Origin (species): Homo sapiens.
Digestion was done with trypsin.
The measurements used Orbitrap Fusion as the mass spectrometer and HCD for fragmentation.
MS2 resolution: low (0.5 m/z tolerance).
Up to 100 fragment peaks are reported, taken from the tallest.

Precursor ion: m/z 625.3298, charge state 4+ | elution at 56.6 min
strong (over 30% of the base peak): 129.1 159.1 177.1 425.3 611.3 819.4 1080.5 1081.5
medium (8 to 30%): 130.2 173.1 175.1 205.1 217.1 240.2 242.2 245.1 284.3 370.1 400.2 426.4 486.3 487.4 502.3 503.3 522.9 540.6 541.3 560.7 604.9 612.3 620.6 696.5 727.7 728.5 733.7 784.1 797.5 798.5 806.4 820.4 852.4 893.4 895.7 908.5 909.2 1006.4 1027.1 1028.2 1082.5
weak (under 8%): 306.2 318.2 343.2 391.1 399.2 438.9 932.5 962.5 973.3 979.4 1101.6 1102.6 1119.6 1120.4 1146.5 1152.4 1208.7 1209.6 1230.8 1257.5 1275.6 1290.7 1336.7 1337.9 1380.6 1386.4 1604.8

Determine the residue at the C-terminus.
Arginine, R.

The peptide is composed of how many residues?
19 amino acid residues.

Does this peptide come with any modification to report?
No, there is none to report.

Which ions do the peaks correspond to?
1080.5 is y(7), 177.1 is a(2), 425.3 is y(3), 611.3 is y(4), 819.4 is b(7), 159.1 is imm(W), 1081.5 is y(7) M+1, 205.1 is b(2), 797.5 is y(5), 175.1 is y(1), 784.1 is y(11)^2+, 612.3 is y(4) M+1, 604.9 is y(8)^2+, 733.7 is y(10)^2+, 727.7 is y(16)^3+, 820.4 is b(7) M+1, 560.7 is y(12)^3+, 1027.1 is y(15)^2+, 426.4 is y(3) M+1, 522.9 is y(11)^3+, 306.2 is y(4)^2+, 932.5 is b(8), 399.2 is y(5)^2+, 962.5 is y(14)^2+, 318.2 is b(3), 1208.7 is y(8), 1209.6 is y(8) M+1, 1290.7 is b(11), 1336.7 is y(9), 1337.9 is y(9) M+1

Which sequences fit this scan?
GFLKEEDLTEKKPWWWHLR (prob. 0.99)

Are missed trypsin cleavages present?
No cut occurred after K4 and K11, so the count is 2.

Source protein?
Cystathionine beta-synthase (CBS, P35520), residues 395 to 413.

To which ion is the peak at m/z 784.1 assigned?
mz=784.1; ion=y(11)^2+; description=the last 11 residues (TEKKPWWWHLR), charge 2+